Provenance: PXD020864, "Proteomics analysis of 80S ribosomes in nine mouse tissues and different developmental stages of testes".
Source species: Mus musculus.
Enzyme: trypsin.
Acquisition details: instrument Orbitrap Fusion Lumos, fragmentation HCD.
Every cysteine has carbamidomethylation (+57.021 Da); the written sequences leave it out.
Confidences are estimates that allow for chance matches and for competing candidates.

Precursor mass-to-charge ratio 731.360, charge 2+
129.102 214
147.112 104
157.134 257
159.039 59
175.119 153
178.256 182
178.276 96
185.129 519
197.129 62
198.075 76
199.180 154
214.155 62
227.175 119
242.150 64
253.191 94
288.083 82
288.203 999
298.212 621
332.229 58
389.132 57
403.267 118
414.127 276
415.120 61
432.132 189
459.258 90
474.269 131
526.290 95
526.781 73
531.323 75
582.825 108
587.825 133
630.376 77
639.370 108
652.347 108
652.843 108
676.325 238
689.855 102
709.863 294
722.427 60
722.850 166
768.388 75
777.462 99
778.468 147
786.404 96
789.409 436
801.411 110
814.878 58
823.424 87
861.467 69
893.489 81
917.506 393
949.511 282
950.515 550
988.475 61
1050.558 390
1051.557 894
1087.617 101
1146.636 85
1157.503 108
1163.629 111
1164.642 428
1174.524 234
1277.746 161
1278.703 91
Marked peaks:
175.119	y1
288.203	y2
474.269	y4
676.325	y6
789.409	y7
917.506	y8
459.258	y8++
1087.617	y10
587.825	y11++
652.347	y12++
159.039	b1
288.083	b2
432.132	b4
786.404	b7
988.475	b9
1174.524	b11
414.127	b4-H2O
768.388	b7-H2O
1157.503	b11-NH3
722.850	p-NH3++
389.132	internal SDAD
652.843	y12++ M+1
Leading candidate: [Carbamyl]-DESGIKLSDADLR, 80%; or other, 20%
Observed mass: 1460.705 Da